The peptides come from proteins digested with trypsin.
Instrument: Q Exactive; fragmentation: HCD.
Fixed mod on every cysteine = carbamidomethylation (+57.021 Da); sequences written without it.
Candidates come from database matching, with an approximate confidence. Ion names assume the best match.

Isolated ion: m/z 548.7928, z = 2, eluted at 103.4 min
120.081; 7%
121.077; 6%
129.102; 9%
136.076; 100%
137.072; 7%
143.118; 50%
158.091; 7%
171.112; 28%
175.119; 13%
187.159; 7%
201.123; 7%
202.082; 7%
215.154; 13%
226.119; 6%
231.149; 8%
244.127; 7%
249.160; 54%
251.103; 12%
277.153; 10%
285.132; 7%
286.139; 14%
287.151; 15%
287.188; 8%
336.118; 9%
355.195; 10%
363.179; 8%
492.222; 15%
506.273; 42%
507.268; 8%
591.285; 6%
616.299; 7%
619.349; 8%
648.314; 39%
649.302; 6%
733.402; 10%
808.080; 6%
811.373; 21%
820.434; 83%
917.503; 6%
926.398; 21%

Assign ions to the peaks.
mz,ion
136.076,imm Y
820.434,y7
249.160,a2
506.273,y4
175.119,y1
733.402,y6
277.153,b2
619.349,y5
158.091,y1-NH3
202.082,internal SN
201.123,internal LS

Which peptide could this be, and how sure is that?
- YLSNLPAYR (confidence 99%)

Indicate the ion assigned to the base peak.
Ion imm Y is the peak at m/z 136.076: the immonium ion of tyrosine.

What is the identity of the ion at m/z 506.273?
The peak at m/z 506.273 belongs to y4, i.e. the last 4 residues (PAYR), charge 1+.

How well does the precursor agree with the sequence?
Error -0.2 ppm vs. calculated m/z 548.7929.